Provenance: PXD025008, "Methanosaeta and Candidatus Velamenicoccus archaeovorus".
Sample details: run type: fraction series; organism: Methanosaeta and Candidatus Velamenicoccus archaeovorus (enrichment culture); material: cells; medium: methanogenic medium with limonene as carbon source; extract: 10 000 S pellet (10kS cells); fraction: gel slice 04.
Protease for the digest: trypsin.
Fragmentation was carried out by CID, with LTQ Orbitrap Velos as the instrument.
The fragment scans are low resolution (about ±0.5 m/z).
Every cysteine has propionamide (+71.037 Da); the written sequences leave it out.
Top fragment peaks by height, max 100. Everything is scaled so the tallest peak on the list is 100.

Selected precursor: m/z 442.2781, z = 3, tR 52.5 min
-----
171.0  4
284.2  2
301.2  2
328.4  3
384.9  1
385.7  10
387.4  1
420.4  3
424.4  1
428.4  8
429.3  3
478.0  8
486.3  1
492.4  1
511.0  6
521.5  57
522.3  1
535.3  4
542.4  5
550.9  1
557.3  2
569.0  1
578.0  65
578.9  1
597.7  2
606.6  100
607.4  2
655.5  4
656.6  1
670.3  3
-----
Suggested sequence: LGISDAILLKPGK
P(correct): 99%
Theoretical neutral mass: 1323.8126 Da
Neutral mass: 1323.812 Da
Stretches of unproven order: L9-K10, P11-K13
Peaks accounted for: 171.0 (b2), 301.2 (y3), 328.4 (y6(2+)), 385.7 (y11(3+)), 420.4 (y8(2+)), 478.0 (y9(2+)), 521.5 (y10(2+)), 542.4 (y5), 557.3 (b6), 578.0 (y11(2+)), 606.6 (y12(2+)), 655.5 (y6), 656.6 (y6 13C), 670.3 (b7)